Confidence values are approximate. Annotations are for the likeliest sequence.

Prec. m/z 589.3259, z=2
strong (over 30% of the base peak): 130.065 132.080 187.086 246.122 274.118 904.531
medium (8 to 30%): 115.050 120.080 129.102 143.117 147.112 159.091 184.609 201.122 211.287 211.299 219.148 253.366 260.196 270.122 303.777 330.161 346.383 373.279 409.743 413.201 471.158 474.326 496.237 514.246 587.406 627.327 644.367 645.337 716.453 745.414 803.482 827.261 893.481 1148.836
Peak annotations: a(2)+ 246.12 | y(8)+ 904.53 | b(2)+ 274.12 | y(7)+ 803.48 | y(1)+ 147.11 | y(6)+ 716.45 | imm. W 159.09 | y(2)+ 260.20 | y(5)+ 587.41 | y(1)-H2O+ 129.10 | y(3)+ 373.28 | int(SEL) 330.16 | y(4)+ 474.33
Proposed peptides:
1) SWTSELTILK (prob. 0.99)
Mass error: -1.5 ppm
Intensity explained: 47%
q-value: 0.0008
Stretches of unproven order: S1-W2

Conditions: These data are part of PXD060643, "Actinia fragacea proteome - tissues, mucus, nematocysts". The sample was obtained from Actinia fragacea. The peptides come from proteins digested with trypsin. MS instrument: Q Exactive HF | fragmentation: HCD.